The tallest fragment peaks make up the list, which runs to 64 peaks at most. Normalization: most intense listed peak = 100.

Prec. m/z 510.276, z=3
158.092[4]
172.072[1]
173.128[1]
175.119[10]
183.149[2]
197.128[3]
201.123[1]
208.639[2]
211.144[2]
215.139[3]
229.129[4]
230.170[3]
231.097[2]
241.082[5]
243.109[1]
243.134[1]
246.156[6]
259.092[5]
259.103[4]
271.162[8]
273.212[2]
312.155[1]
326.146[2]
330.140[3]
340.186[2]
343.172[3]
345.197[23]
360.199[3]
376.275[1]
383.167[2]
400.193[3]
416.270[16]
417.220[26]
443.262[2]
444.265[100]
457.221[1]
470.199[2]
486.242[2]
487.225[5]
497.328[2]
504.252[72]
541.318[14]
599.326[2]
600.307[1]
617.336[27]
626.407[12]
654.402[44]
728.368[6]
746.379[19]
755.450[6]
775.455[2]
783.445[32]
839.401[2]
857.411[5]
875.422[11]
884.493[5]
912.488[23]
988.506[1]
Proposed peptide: [+229.1629]-DVPLEELSGNAR, very high
Formula: C62[13C]4H110N17[15N]O23
Calculated mass: 1527.8096 Da
From protein: Globin (glob1, Q9U1K3)
Location: 46-57
Observed mass: 1527.806 Da
Order not fixed by the main ion series: none
Interpreted peaks:
m/z 158.09: y1-NH3
m/z 172.07: GN internal
m/z 173.13: LS-CO internal
m/z 175.12: y1
m/z 183.15: PL-CO internal
m/z 197.13: VP internal
m/z 201.12: LS internal
m/z 211.14: PL internal
m/z 215.14: LE-CO internal
m/z 229.13: y2-NH3
m/z 230.17: intact tag
m/z 231.10: EE-CO internal
m/z 241.08: EE-H2O internal
m/z 243.11: GNA internal
m/z 243.13: LE internal
m/z 246.16: y2
m/z 259.09: EE internal
m/z 259.10: SGN internal
m/z 330.14: SGNA internal
m/z 340.19: PLE internal
m/z 343.17: y3-NH3
m/z 345.20: b1
m/z 360.20: y3
m/z 400.19: y4-NH3
m/z 416.27: a2
m/z 417.22: y4
m/z 444.27: b2
m/z 486.24: y5-H2O
m/z 487.23: y5-NH3
m/z 504.25: y5
m/z 541.32: b3
m/z 599.33: y6-H2O
m/z 600.31: y6-NH3
m/z 617.34: y6
m/z 626.41: a4
m/z 654.40: b4
m/z 728.37: y7-H2O
m/z 746.38: y7
m/z 755.45: a5
m/z 783.45: b5
m/z 857.41: y8-H2O
m/z 875.42: y8
m/z 884.49: a6
m/z 912.49: b6
m/z 988.51: y9

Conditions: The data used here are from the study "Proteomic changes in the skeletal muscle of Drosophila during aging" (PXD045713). Species: Drosophila melanogaster. Experimental condition: run type: fraction series; strain: w1118; material: thorax (skeletal muscle), male; mixed conditions: age 1 week and 8 weeks; fraction: 3. Enzymatic digestion was performed using trypsin. Mass spectrometer: Orbitrap Fusion. Fragmentation method: HCD.